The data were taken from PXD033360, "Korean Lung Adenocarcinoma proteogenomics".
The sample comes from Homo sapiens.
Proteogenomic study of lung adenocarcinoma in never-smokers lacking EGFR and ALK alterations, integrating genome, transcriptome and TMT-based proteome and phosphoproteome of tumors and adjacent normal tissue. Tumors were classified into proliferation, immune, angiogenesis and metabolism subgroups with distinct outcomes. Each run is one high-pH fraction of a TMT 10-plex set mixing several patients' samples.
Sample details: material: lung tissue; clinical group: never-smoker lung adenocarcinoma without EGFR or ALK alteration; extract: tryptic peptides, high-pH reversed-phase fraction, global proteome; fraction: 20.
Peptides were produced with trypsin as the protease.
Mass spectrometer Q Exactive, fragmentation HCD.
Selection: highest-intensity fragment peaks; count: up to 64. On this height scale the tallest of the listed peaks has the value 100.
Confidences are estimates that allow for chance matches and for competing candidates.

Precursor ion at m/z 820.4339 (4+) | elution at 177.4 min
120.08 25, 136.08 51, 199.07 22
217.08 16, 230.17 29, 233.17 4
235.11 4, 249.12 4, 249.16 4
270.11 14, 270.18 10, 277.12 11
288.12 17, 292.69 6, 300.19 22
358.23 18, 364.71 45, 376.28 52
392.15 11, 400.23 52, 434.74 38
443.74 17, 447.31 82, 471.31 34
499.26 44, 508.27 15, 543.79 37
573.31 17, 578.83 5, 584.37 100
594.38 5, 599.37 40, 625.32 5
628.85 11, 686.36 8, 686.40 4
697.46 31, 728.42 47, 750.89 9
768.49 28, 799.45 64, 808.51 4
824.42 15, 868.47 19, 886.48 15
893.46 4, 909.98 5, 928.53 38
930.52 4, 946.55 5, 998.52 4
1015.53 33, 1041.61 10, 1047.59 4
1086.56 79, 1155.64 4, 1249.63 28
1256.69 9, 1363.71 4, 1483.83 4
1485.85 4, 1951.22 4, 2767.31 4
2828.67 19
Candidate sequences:
- [TMT6plex]-GALQEASEAYLVGLFEDTNLC[Carbamidomethyl]AIHAK[TMT6plex] (confidence 99%)
Mods: a TMT 6/10/11-plex tag on the N-terminus, carbamidomethylation on C21 and a TMT 6/10/11-plex tag on K26 | Calculated mass: 3277.7059 Da | Bond coverage: 19 of 25 | Protein: Histone H3.3 (H3-3A, P84243) | Location: 91-116 | Measured neutral mass: 3277.706 Da | Order not shown by the fragments: G1-A2, L11-L14, E16-D17, T18-N19
Fragment assignments: 584.37 [y(3)], 447.31 [y(2)], 1086.56 [b(9)], 799.45 [b(6)], 376.28 [y(1)], 136.08 [imm. Y], 728.42 [b(5)], 599.37 [b(4)], 928.53 [y(6)], 471.31 [b(3)], 1015.53 [b(8)], 697.46 [y(4)], 230.17 [cleaved tag], 1249.63 [b(10)], 768.49 [y(5)], 120.08 [imm. F], 199.07 [internal-SE-H2O], 868.47 [b(7)-H2O], 358.23 [b(2)], 288.12 [internal-EAS], 217.08 [internal-SE], 824.42 [y(12) 2+], 886.48 [b(7)], 270.11 [internal-EAS-H2O], 277.12 [internal-FE], 628.85 [y(9) 2+], 392.15 [internal-FED], 270.18 [internal-LVG], 1041.61 [y(7)], 1256.69 [y(9)], 750.89 [y(11) 2+], 292.69 [y(3) 2+], 249.12 [internal-FE-CO], 235.11 [internal-AY]